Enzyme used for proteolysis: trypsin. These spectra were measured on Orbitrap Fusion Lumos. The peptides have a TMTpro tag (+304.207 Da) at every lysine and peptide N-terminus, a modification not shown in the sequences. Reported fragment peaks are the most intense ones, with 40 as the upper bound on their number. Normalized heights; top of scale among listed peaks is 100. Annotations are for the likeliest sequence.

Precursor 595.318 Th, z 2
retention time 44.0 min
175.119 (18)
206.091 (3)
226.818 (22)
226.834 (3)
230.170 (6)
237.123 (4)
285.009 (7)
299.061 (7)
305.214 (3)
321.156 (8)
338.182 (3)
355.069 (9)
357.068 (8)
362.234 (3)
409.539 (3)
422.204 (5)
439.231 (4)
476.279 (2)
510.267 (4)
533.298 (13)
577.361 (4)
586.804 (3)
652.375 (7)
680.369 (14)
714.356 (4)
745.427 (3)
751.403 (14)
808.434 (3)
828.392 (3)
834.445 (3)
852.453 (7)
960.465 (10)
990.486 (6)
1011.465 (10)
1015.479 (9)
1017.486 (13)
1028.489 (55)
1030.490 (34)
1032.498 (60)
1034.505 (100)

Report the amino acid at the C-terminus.
R (arginine).

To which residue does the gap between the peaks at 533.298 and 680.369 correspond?
Gap 147.071: phenylalanine (F), residue mass 147.068.

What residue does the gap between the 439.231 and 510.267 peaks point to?
A gap of 71.036 fits alanine (A), residue mass 71.037.

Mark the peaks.
y1 +R 175.12 | y2 +Y 338.18 | y3 +T 439.23 | y4 +A 510.27 | y6 +GF 714.36 | y7 +N 828.39 | b1 +G 362.23 | b2 +N 476.28 | b3 +G 533.30 | b4 +F 680.37 | b5 +A 751.40 | b6 +T 852.45 | y2-NH3 321.16 | y3-NH3 422.20 | b6-H2O 834.45 | a4 652.38 | prec-NH3(2+) 586.80 | cleaved tag 305.21

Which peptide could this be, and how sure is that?
GNGFATYR, probability 99%

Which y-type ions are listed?
y1, y2, y3, y4, y6 and y7.

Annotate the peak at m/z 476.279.
The m/z 476.279 peak is b2, meaning the first 2 residues (GN), charge 1+.